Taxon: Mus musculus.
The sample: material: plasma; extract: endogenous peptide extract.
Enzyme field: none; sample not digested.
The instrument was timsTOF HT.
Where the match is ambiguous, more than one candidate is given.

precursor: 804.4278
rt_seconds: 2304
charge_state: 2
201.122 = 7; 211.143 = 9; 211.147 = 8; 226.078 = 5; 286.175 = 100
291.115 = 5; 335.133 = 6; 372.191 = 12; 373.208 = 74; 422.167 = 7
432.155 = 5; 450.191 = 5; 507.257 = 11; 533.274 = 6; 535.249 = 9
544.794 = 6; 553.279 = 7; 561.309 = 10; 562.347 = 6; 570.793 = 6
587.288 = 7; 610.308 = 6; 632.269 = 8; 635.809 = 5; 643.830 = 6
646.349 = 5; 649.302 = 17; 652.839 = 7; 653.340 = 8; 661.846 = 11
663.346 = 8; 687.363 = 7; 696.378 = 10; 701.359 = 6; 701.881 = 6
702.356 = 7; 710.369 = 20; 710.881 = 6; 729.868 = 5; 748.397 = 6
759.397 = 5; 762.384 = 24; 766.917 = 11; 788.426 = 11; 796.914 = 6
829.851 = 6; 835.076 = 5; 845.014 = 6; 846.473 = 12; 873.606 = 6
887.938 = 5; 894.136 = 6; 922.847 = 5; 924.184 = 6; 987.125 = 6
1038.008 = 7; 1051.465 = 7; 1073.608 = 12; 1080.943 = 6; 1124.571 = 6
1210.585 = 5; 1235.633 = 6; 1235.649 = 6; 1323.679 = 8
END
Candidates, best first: {"ISGNYNLKTLMSPLG": 0.99}
PTMs: none; Calculated mass: 1606.8389 Da; Precursor mass error: +1.3 ppm; Share of listed intensity explained: 58%; Organism: Mus musculus; Measured neutral mass: 1606.841 Da; Residues whose order the peaks leave open: I1-S2, G3-N4, K8-M11
Assignments: y3 = 286.175, y4 = 373.208, b7 = 762.384, b13++ = 710.369, b6 = 649.302, b4 = 372.191, y8 = 846.473, y10 = 1073.608, b12++ = 661.846, b14++ = 766.917, a5 = 507.257, int PL = 211.143, b5 = 535.249, b12-NH3++ = 653.340, b6-NH3 = 632.269, b12-H2O++ = 652.839, b2 = 201.122, int SGNY = 422.167, b13-H2O++ = 701.359, int GNY = 335.133, b11 = 1235.649